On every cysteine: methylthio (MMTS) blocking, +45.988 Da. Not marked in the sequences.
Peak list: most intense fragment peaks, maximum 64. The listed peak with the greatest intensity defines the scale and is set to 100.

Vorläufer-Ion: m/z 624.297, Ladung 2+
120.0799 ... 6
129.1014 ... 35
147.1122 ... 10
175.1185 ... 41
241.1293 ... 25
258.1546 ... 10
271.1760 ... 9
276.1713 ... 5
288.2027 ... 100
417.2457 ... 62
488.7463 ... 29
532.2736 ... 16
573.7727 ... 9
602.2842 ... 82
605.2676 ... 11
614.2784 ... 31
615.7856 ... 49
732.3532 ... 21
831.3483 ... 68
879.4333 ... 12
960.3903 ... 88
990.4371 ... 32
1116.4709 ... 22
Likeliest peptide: TREEAEDELR
Est. probability: 0.99
Mods: none; Elemental formula: C49H82N16O22; Calculated monoisotopic mass: 1246.5790 Da; Explained intensity: 68%; Cleavages seen: 7 of 9; Protein: Glucose-6-phosphate isomerase (HPBE_LOCUS20202, A0A3P8AVX7); Residues: 440-449; Taxon: Heligmosomoides polygyrus; Neutral mass: 1246.579 Da
Peak annotations: 175.1185 is y1; 241.1293 is b2-17; 258.1546 is b2; 271.1760 is y2-17; 288.2027 is y2; 417.2457 is y3; 532.2736 is y4; 573.7727 is y9^2; 615.7856 is p-17^2; 732.3532 is y6; 831.3483 is b7; 960.3903 is b8; 990.4371 is y8

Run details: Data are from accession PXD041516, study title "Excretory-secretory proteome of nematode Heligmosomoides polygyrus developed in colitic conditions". The sample derives from Heligmosomoides polygyrus bakeri. Sample details: material: excretory-secretory products; time: L4 stage (6 days post infection). The peptides result from digestion with trypsin. Spectra from LTQ Orbitrap Elite.